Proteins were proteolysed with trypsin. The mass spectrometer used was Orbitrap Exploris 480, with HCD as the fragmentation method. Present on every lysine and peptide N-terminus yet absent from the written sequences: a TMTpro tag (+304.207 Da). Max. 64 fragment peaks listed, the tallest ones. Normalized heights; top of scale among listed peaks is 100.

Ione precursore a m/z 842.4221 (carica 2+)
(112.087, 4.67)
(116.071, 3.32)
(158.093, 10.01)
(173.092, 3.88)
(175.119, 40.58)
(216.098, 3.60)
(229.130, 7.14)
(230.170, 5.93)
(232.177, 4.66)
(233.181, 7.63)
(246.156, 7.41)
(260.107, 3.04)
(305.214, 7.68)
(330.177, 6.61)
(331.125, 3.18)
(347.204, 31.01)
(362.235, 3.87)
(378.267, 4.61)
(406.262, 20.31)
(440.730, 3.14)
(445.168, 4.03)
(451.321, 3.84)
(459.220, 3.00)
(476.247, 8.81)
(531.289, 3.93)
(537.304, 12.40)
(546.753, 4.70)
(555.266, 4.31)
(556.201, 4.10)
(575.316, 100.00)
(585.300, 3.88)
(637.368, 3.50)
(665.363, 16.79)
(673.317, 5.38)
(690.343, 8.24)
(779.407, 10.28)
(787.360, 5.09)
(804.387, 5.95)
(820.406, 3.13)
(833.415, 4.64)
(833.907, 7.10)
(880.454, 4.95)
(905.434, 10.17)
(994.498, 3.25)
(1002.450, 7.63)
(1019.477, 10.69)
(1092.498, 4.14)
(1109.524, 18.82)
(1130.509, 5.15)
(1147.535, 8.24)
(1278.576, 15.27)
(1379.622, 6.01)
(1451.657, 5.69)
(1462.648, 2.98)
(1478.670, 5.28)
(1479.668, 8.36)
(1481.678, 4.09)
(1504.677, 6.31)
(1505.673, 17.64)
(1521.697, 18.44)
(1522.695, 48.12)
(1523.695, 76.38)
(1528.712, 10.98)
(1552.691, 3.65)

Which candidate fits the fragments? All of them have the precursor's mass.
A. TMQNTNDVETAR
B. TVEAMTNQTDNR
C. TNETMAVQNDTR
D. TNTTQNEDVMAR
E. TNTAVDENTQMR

TMQNTNDVETAR, listed as A.

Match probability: 0.99
Fragment matches: y5 (575.316); y1 (175.119); y3 (347.204); b1 (406.262); b7 (1109.524); b3 (665.363); y11 (1278.576); b2 (537.304); y9 (1019.477); b4 (779.407); y8 (905.434); y1-NH3 (158.093); y4 (476.247); y6 (690.343); y10 (1147.535); intact tag (305.214); y9-NH3 (1002.450); y2 (246.156); y2-NH3 (229.130); prec-NH3^2 (833.907); y3-NH3 (330.177); y7 (804.387); y6-NH3 (673.317); y10-NH3 (1130.509); y7-NH3 (787.360); b5 (880.454); imm R-NH3 (112.087); prec-H2O^2 (833.415); a1 (378.267); b7-NH3 (1092.498); int. NTND (445.168); int. TA (173.092); int. NT (216.098); a3 (637.368); b6 (994.498); int. TND (331.125); int. MQ (260.107); y4-NH3 (459.220)